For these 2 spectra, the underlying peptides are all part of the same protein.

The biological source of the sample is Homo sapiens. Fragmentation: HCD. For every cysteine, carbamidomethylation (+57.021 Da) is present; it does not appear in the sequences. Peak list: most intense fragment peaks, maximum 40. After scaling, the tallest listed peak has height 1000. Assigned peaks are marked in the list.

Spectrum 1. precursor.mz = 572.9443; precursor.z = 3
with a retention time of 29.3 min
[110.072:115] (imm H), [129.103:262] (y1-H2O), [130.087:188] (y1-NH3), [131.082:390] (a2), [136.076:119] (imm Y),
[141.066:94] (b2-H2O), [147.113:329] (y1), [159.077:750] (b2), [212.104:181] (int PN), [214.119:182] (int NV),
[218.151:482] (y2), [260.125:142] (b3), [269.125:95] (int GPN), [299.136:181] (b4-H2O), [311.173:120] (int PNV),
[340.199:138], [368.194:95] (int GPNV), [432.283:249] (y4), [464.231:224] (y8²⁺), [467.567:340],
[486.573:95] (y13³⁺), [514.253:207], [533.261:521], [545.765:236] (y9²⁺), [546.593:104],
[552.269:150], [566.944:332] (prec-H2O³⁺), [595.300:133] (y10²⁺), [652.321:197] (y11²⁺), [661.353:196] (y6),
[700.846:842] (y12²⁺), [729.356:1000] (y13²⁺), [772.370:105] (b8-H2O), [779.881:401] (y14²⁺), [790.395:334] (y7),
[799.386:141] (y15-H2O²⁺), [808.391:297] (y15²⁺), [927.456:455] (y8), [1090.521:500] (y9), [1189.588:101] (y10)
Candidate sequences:
- TGTGPNVYHENDTIAK, 0.99

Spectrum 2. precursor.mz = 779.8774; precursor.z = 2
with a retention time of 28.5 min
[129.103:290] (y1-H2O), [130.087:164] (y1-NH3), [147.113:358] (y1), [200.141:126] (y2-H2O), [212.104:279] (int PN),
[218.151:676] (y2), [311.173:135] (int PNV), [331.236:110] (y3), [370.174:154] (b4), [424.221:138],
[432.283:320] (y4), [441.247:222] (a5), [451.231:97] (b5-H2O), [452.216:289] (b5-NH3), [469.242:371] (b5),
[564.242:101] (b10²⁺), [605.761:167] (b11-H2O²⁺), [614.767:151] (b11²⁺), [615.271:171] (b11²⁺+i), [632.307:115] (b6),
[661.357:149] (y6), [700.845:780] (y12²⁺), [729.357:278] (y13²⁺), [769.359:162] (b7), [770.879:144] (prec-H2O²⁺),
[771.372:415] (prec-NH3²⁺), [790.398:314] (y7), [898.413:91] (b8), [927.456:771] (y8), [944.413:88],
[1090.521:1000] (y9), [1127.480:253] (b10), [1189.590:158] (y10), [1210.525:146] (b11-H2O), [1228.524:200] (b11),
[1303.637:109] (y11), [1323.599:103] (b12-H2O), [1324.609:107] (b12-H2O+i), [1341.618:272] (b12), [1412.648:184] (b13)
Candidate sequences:
- TGPNVYHENDTIAK, 0.99

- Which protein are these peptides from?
  Vacuolar protein sorting-associated protein 26B (VPS26B, Q4G0F5).

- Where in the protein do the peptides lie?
  TGTGPNVYHENDTIAK (215-230), TGPNVYHENDTIAK (217-230).

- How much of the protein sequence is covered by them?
  In residues: 16 of 336, or 5%.